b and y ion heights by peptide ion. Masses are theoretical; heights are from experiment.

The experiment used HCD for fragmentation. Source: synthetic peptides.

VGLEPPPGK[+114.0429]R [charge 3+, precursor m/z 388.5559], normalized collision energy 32
	157.097:5 b2
	175.119:7 y1
	270.181:9 b3
	286.169:8 y4^2
	334.696:35 y5^2
	383.222:23 y6^2
	399.224:13 b4
	417.257:3 y2
	474.278:16 y3
	496.277:9 b5
	571.331:100 y4
	593.329:2 b6
	668.384:29 y5
	765.437:18 y6

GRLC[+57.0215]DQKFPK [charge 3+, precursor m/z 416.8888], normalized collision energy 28
	147.113:20 y1
	214.130:8 b2
	244.166:42 y2
	260.168:2 y4^2
	301.639:3 b5^2
	324.197:11 y5^2
	327.214:9 b3
	391.234:25 y3
	429.716:3 b7^2
	461.726:2 y7^2
	487.245:14 b4
	503.250:41 b8^2
	518.268:3 y8^2
	519.329:10 y4
	551.777:11 b9^2
	602.271:100 b5
	647.388:2 y5
	730.330:19 b6
	762.414:2 y6
	858.425:7 b7
	1005.493:2 b8

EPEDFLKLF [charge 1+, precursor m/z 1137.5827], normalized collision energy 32
	166.086:5 y1
	227.103:24 b2
	279.170:10 y2
	356.145:10 b3
	407.265:71 y3
	471.172:33 b4
	520.349:14 y4
	618.241:100 b5
	731.325:71 b6
	859.420:29 b7
	972.504:67 b8
	1008.540:10 y8

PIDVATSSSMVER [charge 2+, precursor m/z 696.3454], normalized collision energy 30
	175.119:10 y1
	211.144:27 b2
	304.162:3 y2
	326.171:85 b3
	403.230:2 y3
	425.239:25 b4
	496.277:12 b5
	534.270:3 y4
	597.324:2 b6
	621.302:7 y5
	708.334:17 y6
	795.367:34 y7
	896.414:73 y8
	967.451:98 y9
	1066.520:33 y10
	1181.547:100 y11
	1294.631:15 y12

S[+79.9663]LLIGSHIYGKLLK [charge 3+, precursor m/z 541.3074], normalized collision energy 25
	147.113:2 y1
	260.197:1 y2
	281.090:6 b2
	394.174:14 b3
	417.776:2 y7^2
	486.305:3 y8^2
	507.258:2 b4
	529.821:3 y9^2
	532.762:1 b9^2
	558.332:56 y10^2
	614.874:100 y11^2
	671.416:68 y12^2
	721.461:5 y6
	727.958:6 y13^2
	834.545:2 y7

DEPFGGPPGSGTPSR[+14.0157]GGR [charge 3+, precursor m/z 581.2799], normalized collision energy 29
	245.077:6 b2
	342.130:3 b3
	473.247:2 y10^2
	521.773:7 y11^2
	546.219:1 b5
	570.299:30 y12^2
	598.810:24 y13^2
	603.241:1 b6
	627.321:100 y14^2
	700.855:44 y15^2
	749.381:29 y16^2

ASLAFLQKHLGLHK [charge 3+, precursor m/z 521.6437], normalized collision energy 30
	147.113:27 y1
	159.076:19 b2
	272.160:15 b3
	284.172:10 y2
	343.198:8 b4
	352.714:2 y6^2
	416.761:2 y7^2
	454.277:15 y4
	480.791:5 y8^2
	490.266:2 b5
	537.333:21 y9^2
	567.361:8 y5
	610.867:50 y10^2
	646.385:100 y11^2
	702.927:45 y12^2
	704.420:16 y6
	746.443:21 y13^2
	960.574:5 y8

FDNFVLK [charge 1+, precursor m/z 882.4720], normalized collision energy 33
	147.113:12 y1
	260.197:22 y2
	263.103:16 b2
	359.265:23 y3
	377.146:100 b3
	506.334:10 y4
	524.214:65 b4
	620.377:21 y5
	623.282:22 b5
	735.404:3 y6
	736.366:3 b6

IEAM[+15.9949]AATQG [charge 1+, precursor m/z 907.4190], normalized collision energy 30
	204.098:19 y2
	243.134:35 b2
	305.146:40 y3
	314.171:100 b3
	376.183:6 y4
	447.220:12 y5
	461.206:87 b4
	532.244:73 b5
	594.255:8 y6
	603.281:64 b6
	665.292:14 y7
	704.328:18 b7
	832.387:13 b8

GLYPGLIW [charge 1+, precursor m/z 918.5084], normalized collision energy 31
	205.097:14 y1
	318.181:29 y2
	334.176:15 b3
	431.229:19 b4
	488.250:12 b5
	585.340:100 y5
	601.334:40 b6
	714.419:10 b7
	748.403:16 y6

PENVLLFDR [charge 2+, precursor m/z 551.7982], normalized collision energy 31
	175.119:27 y1
	227.103:48 b2
	290.146:4 y2
	341.146:44 b3
	437.214:19 y3
	440.214:23 b4
	550.298:40 y4
	553.298:7 b5
	663.382:77 y5
	666.382:3 b6
	762.451:25 y6
	876.494:100 y7
	1005.536:48 y8

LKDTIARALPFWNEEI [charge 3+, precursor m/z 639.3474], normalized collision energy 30
	132.102:97 y1
	242.186:17 b2
	261.145:17 y2
	357.213:9 b3
	390.187:4 y3
	399.745:2 b7^2
	435.264:10 b8^2
	458.261:4 b4
	491.806:38 b9^2
	504.230:2 y4
	540.332:27 b10^2
	571.345:6 b5
	613.866:100 b11^2
	642.382:4 b6
	706.906:65 b12^2
	763.928:68 b13^2
	798.483:6 b7
	828.449:59 b14^2
	869.520:11 b8
	892.970:28 b15^2
	934.430:5 y7
	982.604:74 b9
	1079.657:2 b10
	1226.726:25 b11
	1412.805:7 b12

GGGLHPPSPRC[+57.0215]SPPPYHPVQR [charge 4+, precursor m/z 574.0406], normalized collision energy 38
	172.072:3 b3
	175.119:23 y1
	250.153:10 y4^2
	285.156:2 b4
	303.178:7 y2
	318.682:5 y5^2
	401.861:7 b12^3
	402.246:10 y3
	422.215:29 b5
	497.267:6 y8^2
	499.299:100 y4
	519.267:2 b6
	589.309:3 y10^2
	592.298:3 y15^3
	602.288:45 b12^2
	624.649:7 y16^3
	636.358:17 y5
	650.814:7 b13^2
	664.328:2 b19^3
	670.336:2 y17^3
	699.341:11 b14^2
	747.375:10 y12^2
	747.867:10 b15^2
	795.902:3 y13^2
	799.421:11 y6
	829.399:4 b16^2
	839.418:6 y14^2
	887.944:24 y15^2
	896.474:18 y7
	936.470:7 y16^2
	993.526:7 y8

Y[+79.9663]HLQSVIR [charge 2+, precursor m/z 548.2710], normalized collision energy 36
	175.119:23 y1
	288.203:5 y2
	381.096:100 b2
	387.271:4 y3
	426.756:32 y7^2
	474.303:21 y4
	494.180:13 b3
	602.362:49 y5
	622.238:6 b4
	709.271:4 b5
	715.446:80 y6
	808.339:3 b6
	852.505:2 y7
	921.423:1 b7